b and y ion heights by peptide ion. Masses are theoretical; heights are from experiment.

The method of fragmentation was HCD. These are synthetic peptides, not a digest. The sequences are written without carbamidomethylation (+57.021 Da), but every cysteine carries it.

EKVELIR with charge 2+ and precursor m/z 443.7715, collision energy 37
175.1190 35 y1
258.1448 4 b2
288.2030 12 y2
357.2133 6 b3
379.2502 4 y6++
401.2871 35 y3
530.3297 72 y4
629.3981 100 y5
757.4930 2 y6

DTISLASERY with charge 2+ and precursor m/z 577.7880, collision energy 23
182.0812 5 y1
217.0819 19 b2
330.1660 12 b3
338.1823 3 y2
369.6927 1 y6++
413.2087 1 y7++
417.1980 17 b4
467.2249 7 y3
469.7507 18 y8++
487.2511 4 b9++
520.2745 1 y9++
530.2820 5 b5
554.2569 41 y4
601.3192 8 b6
625.2940 81 y5
688.3512 1 b7
738.3781 35 y6
825.4101 100 y7
938.4942 17 y8
973.4949 6 b9

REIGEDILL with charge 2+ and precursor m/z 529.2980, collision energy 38
132.1019 9 y1
245.1860 6 y2
286.1510 1 b2
350.6667 1 b6++
399.2350 2 b3
456.2565 1 b4
585.2991 4 b5
700.3260 100 b6
813.4101 19 b7
926.4942 4 b8

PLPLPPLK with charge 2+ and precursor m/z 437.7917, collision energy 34
147.1128 5 y1
211.1441 30 b2
227.6548 1 y4++
260.1969 2 y2
308.1969 8 b3
332.7232 10 y6++
357.2496 6 y3
421.2809 1 b4
454.3024 100 y4
518.3337 3 b5
567.3865 3 y5
664.4392 30 y6
777.5233 2 y7